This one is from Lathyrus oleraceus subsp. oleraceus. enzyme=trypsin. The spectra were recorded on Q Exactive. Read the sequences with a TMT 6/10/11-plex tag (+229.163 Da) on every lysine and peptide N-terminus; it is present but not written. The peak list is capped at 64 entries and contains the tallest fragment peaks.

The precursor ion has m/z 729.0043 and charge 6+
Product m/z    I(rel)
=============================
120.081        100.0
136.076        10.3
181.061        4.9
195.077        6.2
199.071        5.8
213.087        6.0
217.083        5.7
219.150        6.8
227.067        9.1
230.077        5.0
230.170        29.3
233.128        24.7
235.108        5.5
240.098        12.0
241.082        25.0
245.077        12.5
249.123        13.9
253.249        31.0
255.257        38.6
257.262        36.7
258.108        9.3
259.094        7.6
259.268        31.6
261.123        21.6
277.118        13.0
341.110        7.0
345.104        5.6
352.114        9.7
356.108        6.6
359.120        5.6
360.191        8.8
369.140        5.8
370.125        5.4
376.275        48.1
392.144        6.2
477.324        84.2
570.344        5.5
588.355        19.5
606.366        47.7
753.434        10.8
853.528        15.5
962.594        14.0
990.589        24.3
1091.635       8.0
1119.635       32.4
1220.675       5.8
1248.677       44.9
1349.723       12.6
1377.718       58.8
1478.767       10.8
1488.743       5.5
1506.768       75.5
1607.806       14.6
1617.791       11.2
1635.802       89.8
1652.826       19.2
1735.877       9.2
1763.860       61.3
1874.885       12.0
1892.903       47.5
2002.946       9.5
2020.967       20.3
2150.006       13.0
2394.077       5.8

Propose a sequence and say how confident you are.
{"HKEHEEEEEQEQEEDENPYVFEDNDFETK": 0.99}

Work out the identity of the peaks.
y1 = 376.28, y2 = 477.32, y3 = 606.37, y4 = 753.43, b3 = 853.53, b4 = 990.59, b5 = 1119.64, b6 = 1248.68, b7 = 1377.72, b8 = 1506.77, b9 = 1635.80, b10 = 1763.86, b11 = 1892.90, b12 = 2020.97, b13 = 2150.01, b15 = 2394.08, y3-H2O = 588.36, b8-H2O = 1488.74, b9-H2O = 1617.79, b11-H2O = 1874.89, b12-H2O = 2002.95, a4 = 962.59, a5 = 1091.64, a6 = 1220.68, a7 = 1349.72, a8 = 1478.77, a9 = 1607.81, ED-CO internal = 217.08, ED-H2O internal = 227.07, DN internal = 230.08, PY-CO internal = 233.13, EQ-H2O internal = 240.10, EE-H2O internal = 241.08, ED internal = 245.08, FE-CO internal = 249.12, EQ internal = 258.11, EE internal = 259.09, PY internal = 261.12, FE internal = 277.12, DEN-H2O internal = 341.11, DND internal = 345.10, DEN internal = 359.12, PYV internal = 360.19, FED internal = 392.14, Imm-F = 120.08, Imm-Y = 136.08, intact tag = 230.17

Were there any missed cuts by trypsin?
Uncut after K2; total 1.

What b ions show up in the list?
b3, b4, b5, b6, b7, b8, b9, b10, b11, b12, b13 and b15.

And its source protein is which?
p54 protein (p54, O49927, Pisum sativum), residues 73 to 101.

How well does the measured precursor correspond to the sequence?
That is an error of +2.5 ppm, since the calculated m/z is 729.0025.